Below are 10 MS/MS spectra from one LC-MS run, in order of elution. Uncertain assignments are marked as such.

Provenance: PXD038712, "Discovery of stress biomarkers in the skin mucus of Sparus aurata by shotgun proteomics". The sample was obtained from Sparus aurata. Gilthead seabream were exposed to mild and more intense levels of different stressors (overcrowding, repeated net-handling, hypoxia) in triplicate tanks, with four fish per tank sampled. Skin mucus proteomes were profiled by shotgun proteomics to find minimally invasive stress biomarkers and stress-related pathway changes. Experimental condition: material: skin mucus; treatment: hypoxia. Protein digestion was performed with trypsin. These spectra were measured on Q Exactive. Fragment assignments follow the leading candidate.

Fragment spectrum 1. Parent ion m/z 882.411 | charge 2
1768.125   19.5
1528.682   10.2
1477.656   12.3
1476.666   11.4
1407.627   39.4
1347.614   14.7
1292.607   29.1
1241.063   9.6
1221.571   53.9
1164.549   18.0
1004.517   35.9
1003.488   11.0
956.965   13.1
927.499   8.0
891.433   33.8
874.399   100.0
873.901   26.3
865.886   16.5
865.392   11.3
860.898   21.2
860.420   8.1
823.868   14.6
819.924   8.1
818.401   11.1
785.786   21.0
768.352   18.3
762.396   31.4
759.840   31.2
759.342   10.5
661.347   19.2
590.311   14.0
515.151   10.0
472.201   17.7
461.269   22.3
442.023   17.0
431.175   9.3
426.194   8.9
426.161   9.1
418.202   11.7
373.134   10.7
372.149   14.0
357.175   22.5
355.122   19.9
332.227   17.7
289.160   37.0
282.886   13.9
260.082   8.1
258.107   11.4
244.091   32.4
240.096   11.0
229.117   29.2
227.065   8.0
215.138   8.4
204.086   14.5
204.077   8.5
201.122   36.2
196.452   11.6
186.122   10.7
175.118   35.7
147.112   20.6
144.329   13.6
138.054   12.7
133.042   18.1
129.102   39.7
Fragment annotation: 147.112 = y1 +K, 332.227 = y3 +GK, 461.269 = y4 +E, 590.311 = y5 +E, 661.347 = y6 +A, 762.396 = y7 +T, 891.433 = y8 +E, 1004.517 = y9 +L, 1164.549 = y10 +C(cam), 1221.571 = y11 +G, 1292.607 = y12 +A, 1407.627 = y13 +D, 768.352 = y14^2+ +Q, 229.117 = b2 +VE, 357.175 = b3 +Q, 472.201 = b4 +D, 129.102 = y1-H2O, 759.342 = y14-H2O^2+, 759.840 = y14-NH3^2+, 823.868 = y15-H2O^2+, 201.122 = a2, 186.122 = internal GK, 240.096 = internal EQ-H2O, 244.091 = internal QD, 258.107 = internal EQ, 355.122 = internal EQD-H2O, 372.149 = internal QDAG, 373.134 = internal EQD, 431.175 = internal ETAE, 133.042 = imm(C(cam))
Candidate: VEQDAGC(cam)LETAEEGKK (0.99)
Chemical formula: C71H118N20O30S
Order not fixed by the main ion series: V1-E2, G14-K15

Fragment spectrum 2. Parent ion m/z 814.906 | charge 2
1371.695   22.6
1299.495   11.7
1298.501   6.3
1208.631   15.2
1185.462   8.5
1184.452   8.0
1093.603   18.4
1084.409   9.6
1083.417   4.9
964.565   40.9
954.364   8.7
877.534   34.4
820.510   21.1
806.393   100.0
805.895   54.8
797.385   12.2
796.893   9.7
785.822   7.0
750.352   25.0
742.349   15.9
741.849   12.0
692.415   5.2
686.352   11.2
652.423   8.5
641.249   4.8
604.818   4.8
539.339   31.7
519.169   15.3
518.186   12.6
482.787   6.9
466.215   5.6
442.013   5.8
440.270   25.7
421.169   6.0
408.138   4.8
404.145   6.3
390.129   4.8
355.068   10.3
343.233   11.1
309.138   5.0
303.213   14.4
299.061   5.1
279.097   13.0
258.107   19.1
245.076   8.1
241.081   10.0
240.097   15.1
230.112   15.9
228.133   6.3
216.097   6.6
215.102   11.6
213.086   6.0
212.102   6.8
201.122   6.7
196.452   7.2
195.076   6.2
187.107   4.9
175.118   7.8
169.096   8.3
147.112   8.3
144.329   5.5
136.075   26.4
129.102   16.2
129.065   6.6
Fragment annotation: 147.112 = y1 +K, 303.213 = y2 +R, 440.270 = y3 +H, 539.339 = y4 +V, 652.423 = y5 +I, 820.510 = y7 +PA, 877.534 = y8 +G, 964.565 = y9 +S, 482.787 = y9^2+, 1093.603 = y10 +E, 1208.631 = y11 +D, 604.818 = y11^2+, 1371.695 = y12 +Y, 686.352 = y12^2+, 258.107 = b2 +QE, 421.169 = b3 +Y, 741.849 = b13^2+, 129.102 = y1-H2O, 240.097 = b2-H2O, 241.081 = b2-NH3, 404.145 = b3-NH3, 518.186 = b4-H2O, 519.169 = b4-NH3, 230.112 = a2, 805.895 = precursor-H2O^2+, 806.393 = precursor-NH3^2+, 169.096 = internal PA, 245.076 = internal DE, 279.097 = internal YD, 390.129 = internal EYD-H2O, 408.138 = internal EYD, 136.075 = imm(Y), 742.349 = b13^2+ iso1
Candidate: QEYDESGPAIVHRK (0.99)
Chemical formula: C70H109N21O24
Order not fixed by the main ion series: Q1-E2, P8-A9

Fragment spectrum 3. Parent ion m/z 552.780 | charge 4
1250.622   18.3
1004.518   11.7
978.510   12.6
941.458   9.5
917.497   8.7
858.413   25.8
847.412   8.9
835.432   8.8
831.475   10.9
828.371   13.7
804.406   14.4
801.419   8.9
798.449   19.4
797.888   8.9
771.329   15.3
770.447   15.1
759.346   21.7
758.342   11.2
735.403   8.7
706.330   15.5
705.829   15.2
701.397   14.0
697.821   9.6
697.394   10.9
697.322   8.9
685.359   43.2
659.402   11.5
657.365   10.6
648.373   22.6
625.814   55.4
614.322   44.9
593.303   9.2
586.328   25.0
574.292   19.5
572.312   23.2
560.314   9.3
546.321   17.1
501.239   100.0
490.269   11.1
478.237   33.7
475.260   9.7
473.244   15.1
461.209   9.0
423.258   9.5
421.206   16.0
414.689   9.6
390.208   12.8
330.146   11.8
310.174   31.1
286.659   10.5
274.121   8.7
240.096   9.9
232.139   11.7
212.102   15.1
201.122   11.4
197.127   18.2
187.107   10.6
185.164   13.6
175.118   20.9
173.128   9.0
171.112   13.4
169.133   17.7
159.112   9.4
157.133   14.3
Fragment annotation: 310.174 = y2 +YK, 423.258 = y3 +I, 560.314 = y4 +H, 1250.622 = y10, 625.814 = y10^2+, 705.829 = y11^2+ +C(cam), 797.888 = y13^2+ +AL, 501.239 = b4, 614.322 = b5 +I, 685.359 = b6 +A, 798.449 = b7 +L, 697.322 = y11-NH3^2+, 473.244 = a4, 586.328 = a5, 657.365 = a6, 770.447 = a7, 697.821 = y11-NH3^2+ iso1, 706.330 = y11^2+ iso1
Candidate: DRTQIALC(cam)PNNHEVHIYK (0.90)
Chemical formula: C95H150N30O29S
Order not fixed by the main ion series: D1-Q4, P9-V14, Y17-K18

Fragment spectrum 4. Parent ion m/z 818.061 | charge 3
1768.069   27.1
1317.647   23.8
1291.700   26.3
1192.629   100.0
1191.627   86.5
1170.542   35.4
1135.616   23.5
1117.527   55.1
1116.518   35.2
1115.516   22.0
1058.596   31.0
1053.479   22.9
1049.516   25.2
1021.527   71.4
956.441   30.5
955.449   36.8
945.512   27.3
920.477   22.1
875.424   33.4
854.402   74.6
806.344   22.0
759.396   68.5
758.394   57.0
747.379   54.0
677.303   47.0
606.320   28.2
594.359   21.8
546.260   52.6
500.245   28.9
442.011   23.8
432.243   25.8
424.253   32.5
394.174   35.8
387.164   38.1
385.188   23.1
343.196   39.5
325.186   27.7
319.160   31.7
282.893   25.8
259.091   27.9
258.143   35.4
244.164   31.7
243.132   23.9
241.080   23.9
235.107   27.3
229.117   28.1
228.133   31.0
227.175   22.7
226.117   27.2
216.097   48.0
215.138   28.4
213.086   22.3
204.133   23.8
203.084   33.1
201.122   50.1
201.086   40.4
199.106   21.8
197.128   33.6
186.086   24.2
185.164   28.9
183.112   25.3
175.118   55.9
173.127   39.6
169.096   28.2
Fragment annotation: 394.174 = y3 +SC(cam)K, 854.402 = y7, 955.449 = y8 +T, 1170.542 = y10 +SQ, 229.117 = b2 +EV, 201.122 = a2
Candidate: EVANEGDALVAGGVSQTPSYLSC(cam)K (0.60); alternatively another sequence or form (0.40)

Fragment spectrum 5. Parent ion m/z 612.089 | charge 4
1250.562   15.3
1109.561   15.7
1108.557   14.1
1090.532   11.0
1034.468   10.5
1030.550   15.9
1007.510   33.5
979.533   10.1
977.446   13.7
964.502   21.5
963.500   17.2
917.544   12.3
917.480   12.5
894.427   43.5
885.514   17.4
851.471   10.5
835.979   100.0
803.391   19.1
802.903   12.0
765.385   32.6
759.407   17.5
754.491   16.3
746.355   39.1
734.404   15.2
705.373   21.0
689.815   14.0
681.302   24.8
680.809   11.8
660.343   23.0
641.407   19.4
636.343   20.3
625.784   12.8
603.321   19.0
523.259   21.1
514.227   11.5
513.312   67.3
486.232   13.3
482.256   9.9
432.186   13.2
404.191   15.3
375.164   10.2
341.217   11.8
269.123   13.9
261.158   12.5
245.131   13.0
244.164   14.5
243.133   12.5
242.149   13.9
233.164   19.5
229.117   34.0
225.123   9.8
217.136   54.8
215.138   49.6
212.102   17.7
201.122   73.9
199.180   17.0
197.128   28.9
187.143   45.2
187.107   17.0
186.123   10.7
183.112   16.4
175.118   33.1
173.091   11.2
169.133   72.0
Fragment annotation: 175.118 = y1 +R, 513.312 = y4 +PIQ, 641.407 = y5 +K, 754.491 = y6 +L, 835.979 = y14^2+, 885.514 = y15^2+ +V, 734.404 = y19^3+, 245.131 = b2 +IM, 217.136 = a2, 269.123 = internal GPN, 375.164 = internal PNY, 432.186 = internal GPNY
Candidate: IMGPNYVPGKKDDLYLKPIQR (0.90)
Chemical formula: C112H181N29O30S
Order not fixed by the main ion series: I1-M2, G3-Y6, P8-Y15, P18-Q20

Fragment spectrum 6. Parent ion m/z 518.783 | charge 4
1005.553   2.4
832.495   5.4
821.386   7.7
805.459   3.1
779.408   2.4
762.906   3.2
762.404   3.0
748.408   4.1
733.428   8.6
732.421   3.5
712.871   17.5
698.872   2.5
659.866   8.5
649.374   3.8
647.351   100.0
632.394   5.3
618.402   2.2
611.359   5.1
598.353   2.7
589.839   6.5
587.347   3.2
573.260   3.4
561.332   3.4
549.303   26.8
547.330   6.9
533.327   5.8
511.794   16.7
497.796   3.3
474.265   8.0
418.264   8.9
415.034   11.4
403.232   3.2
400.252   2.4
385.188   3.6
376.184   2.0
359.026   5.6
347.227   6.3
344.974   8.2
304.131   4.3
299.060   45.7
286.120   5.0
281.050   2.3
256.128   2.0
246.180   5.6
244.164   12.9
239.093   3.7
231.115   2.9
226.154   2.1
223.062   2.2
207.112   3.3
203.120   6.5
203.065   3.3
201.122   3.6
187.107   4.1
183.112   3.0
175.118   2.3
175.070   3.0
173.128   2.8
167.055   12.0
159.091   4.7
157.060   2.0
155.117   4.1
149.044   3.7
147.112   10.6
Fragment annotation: 147.112 = y1 +K, 246.180 = y2 +V, 347.227 = y3 +T, 418.264 = y4 +A, 549.303 = y5 +M, 779.408 = y7 +MV, 511.794 = b10^2+, 561.332 = b11^2+ +V, 589.839 = b12^2+ +G, 647.351 = b13^2+ +D, 712.871 = b14^2+ +M, 762.404 = b15^2+ +V, 400.252 = y4-H2O, 201.122 = y4-NH3^2+, 1005.553 = b10-NH3, 203.120 = internal MV-CO, 231.115 = internal MV, 256.128 = internal PSA, 286.120 = internal MAT-H2O, 304.131 = internal MAT, 762.906 = b15^2+ iso1
Candidate: GRLNRLPSAGVGDMVMATVK (0.99)
Chemical formula: C87H154N28O26S2
Order not fixed by the main ion series: G1-G10

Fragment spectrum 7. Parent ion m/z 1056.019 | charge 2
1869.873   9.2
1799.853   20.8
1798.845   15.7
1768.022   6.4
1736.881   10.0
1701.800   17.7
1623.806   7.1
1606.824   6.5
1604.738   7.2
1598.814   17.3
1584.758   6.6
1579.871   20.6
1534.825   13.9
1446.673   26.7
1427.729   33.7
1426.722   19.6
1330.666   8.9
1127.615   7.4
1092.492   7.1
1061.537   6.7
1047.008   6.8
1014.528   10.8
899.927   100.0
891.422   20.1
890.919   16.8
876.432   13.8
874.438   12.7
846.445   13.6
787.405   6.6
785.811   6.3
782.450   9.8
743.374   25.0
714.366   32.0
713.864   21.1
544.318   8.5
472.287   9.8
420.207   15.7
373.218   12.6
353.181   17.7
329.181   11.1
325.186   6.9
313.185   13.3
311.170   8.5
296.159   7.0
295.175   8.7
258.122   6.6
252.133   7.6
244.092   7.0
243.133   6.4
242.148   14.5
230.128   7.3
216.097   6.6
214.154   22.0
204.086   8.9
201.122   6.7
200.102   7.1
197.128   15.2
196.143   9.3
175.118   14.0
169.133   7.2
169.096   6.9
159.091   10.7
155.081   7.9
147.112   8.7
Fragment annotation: 147.112 = y1 +K, 420.207 = y4 +SGE, 876.432 = y8, 1446.673 = y12, 1604.738 = y14 +GT, 1701.800 = y15 +P, 1798.845 = y16 +P, 899.927 = y16^2+, 1869.873 = y17 +A, 242.148 = b2 +QI, 313.185 = b3 +A, 890.919 = y16-H2O^2+, 295.175 = b3-H2O, 296.159 = b3-NH3, 214.154 = a2, 1047.008 = precursor-H2O^2+, 252.133 = internal PPG, 353.181 = internal PPGT, 891.422 = y16-H2O^2+ iso1, 1799.853 = y16 iso1
Candidate: QIAPPGTPYFYVELDSGEK (0.90)
Chemical formula: C98H143N21O31
Order not fixed by the main ion series: Q1-I2, G6-T7, P8-Y11, V12-D15, S16-E18

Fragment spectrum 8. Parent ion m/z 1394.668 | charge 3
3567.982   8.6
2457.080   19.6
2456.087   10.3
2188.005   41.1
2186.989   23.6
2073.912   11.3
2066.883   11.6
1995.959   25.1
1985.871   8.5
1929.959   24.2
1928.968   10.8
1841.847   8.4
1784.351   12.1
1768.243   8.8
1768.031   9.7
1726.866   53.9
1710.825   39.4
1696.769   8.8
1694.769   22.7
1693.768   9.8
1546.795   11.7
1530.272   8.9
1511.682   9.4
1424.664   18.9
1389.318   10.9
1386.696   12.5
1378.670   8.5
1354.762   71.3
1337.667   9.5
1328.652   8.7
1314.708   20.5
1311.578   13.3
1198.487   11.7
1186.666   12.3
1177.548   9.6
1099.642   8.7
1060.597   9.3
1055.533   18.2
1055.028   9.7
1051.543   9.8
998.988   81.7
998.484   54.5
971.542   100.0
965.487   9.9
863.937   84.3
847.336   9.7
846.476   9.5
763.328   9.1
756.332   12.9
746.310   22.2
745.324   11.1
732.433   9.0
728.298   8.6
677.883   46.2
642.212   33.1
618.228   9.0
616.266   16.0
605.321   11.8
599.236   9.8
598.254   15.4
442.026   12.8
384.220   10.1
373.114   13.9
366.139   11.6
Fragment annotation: 605.321 = y5, 971.542 = y9, 1099.642 = y10 +K, 1186.666 = y11 +S, 1354.762 = y13 +PA, 677.883 = y13^2+, 1726.866 = y16 +PC(cam)D, 863.937 = y16^2+, 1995.959 = y19 +PGD, 998.484 = y19^2+, 1055.028 = y20^2+ +L, 616.266 = b7, 763.328 = b8 +F, 2073.912 = b18, 2186.989 = b19 +L, 2456.087 = b22 +PGD, 1328.652 = y24-NH3^2+, 598.254 = b7-H2O, 599.236 = b7-NH3, 745.324 = b8-H2O, 746.310 = b8-NH3, 373.114 = internal DPC(cam), 384.220 = internal PASK, 642.212 = internal PGDPC(cam)D, 998.988 = y19^2+ iso1, 1055.533 = y20^2+ iso1, 2188.005 = b19 iso1, 2457.080 = b22 iso1
Candidate: SNTGGQAFPQC(cam)VFDHWQILPGDPC(cam)DPASKPGIVVTETR (0.90)
Chemical formula: C183H277N51O58S2
Order not fixed by the main ion series: S1-A7, P9-I18, P20-D22, P23-D25, P26-A27, P30-V33, V34-R38

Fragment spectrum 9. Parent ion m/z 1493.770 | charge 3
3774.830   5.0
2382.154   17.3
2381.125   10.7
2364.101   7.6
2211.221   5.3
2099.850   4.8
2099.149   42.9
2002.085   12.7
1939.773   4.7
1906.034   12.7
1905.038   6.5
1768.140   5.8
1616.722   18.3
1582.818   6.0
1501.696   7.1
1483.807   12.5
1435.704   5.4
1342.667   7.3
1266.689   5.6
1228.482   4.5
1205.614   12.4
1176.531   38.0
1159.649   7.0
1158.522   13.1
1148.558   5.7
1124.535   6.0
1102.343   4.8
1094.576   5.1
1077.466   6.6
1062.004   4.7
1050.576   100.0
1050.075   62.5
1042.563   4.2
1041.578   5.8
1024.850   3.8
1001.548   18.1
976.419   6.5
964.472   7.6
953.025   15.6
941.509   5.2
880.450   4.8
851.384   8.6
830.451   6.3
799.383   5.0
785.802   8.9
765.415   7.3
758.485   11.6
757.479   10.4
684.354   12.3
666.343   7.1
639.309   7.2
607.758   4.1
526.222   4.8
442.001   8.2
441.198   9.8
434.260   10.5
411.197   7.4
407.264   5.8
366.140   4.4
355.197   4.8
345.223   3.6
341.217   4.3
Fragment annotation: 434.260 = y4, 757.479 = y7 +PLL, 1483.807 = y13, 1905.038 = y17, 953.025 = y17^2+, 2002.085 = y18 +P, 1001.548 = y18^2+, 2099.149 = y19 +P, 1050.075 = y19^2+, 976.419 = b8, 1077.466 = b9 +T, 1176.531 = b10 +V, 1501.696 = b13 +PEV, 1616.722 = b14 +D, 2381.125 = b21, 1158.522 = b10-H2O, 2364.101 = b21-NH3, 355.197 = internal PEK, 411.197 = internal PNAQ, 441.198 = internal PEVD, 684.354 = internal PEKETV, 1050.576 = y19^2+ iso1, 1906.034 = y17 iso1
Candidate: ETFDPEKETVPEVDPNAQLLQPPPPINPLDTNWPLLTVSK (0.90)
Chemical formula: C204H316N48O65
Order not fixed by the main ion series: E1-E8, P11-V13, P15-Q21, P24-N27, P28-W33, P34-L36, T37-K40

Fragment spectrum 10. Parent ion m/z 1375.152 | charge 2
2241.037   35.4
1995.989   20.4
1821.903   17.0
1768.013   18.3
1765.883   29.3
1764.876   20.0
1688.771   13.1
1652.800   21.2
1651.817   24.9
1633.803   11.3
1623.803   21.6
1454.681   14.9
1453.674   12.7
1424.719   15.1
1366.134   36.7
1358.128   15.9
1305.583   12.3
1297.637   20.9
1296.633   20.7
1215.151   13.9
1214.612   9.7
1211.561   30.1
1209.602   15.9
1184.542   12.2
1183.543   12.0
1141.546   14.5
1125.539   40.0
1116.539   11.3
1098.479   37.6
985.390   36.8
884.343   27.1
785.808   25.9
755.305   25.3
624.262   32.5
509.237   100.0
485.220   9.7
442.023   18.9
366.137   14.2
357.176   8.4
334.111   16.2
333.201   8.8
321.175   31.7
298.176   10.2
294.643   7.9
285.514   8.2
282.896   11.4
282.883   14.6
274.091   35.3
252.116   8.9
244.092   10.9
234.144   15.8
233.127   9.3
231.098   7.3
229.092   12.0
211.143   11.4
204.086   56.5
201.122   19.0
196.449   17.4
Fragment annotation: 234.144 = y2 +SK, 321.175 = y3 +S, 509.237 = y5 +GM, 624.262 = y6 +D, 755.305 = y7 +M, 884.343 = y8 +E, 985.390 = y9 +T, 1098.479 = y10 +L, 1211.561 = y11 +I, 1453.674 = y13 +NQ, 1821.903 = y16 +RVI, 1125.539 = y22^2+, 229.092 = b3 +GGN, 1183.543 = b14, 1296.633 = b15 +I, 1651.817 = b18 +NQI, 1764.876 = b19 +L, 2241.037 = b23, 1116.539 = y22-H2O^2+, 1633.803 = b18-H2O, 1623.803 = a18, 1366.134 = precursor-H2O^2+, 231.098 = internal TE, 1184.542 = b14 iso1, 1297.637 = b15 iso1, 1454.681 = y13 iso1, 1765.883 = b19 iso1
Candidate: GGNVGDGGGAADRVINQILTEMDGMSSK (0.99)
Chemical formula: C110H185N35O43S2
Order not fixed by the main ion series: G1-N3, V4-D6, G7-D12, R13-V14, N16-Q17, G24-M25, S27-K28